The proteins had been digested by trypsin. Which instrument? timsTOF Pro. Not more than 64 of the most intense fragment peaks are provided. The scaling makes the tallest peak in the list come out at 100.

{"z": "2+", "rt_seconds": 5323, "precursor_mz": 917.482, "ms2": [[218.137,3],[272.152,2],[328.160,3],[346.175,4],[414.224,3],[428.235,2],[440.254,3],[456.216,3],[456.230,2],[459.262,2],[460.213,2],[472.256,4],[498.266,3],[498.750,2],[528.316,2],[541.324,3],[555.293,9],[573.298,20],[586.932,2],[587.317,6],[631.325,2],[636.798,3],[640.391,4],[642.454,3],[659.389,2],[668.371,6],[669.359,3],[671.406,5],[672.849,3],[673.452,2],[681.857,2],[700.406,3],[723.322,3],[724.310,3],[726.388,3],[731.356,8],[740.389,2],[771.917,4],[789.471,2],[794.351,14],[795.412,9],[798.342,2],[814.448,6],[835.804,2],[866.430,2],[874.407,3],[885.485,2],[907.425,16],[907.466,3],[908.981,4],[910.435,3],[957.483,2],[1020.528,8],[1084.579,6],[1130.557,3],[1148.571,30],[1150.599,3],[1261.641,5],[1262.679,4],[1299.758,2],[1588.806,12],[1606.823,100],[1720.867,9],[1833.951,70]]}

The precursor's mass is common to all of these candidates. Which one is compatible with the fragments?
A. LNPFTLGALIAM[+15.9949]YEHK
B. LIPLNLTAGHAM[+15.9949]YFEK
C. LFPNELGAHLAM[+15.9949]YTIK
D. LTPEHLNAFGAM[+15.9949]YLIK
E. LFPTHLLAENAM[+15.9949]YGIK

The answer is A.

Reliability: high
Marked peaks: int PFT at 346.175, int PFTL at 459.262, b4 at 472.256, b5-H2O at 555.293, b5 at 573.298, int PFTLGA at 587.317, y11^2 at 631.325, b6-H2O at 668.371, b6-NH3 at 669.359, y12-H2O^2 at 672.849, y12^2 at 681.857, y5 at 723.322, b7-NH3 at 726.388, y6 at 794.351, y14-NH3^2 at 795.412, b8 at 814.448, prec-CH4SO^2 at 885.485, y7 at 907.425, prec-NH3^2 at 908.981, y8 at 1020.528, y10-CH4SO at 1084.579, y10-H2O at 1130.557, y10 at 1148.571, y11 at 1261.641, y14-H2O at 1588.806, y14 at 1606.823, y15 at 1720.867, prec at 1833.951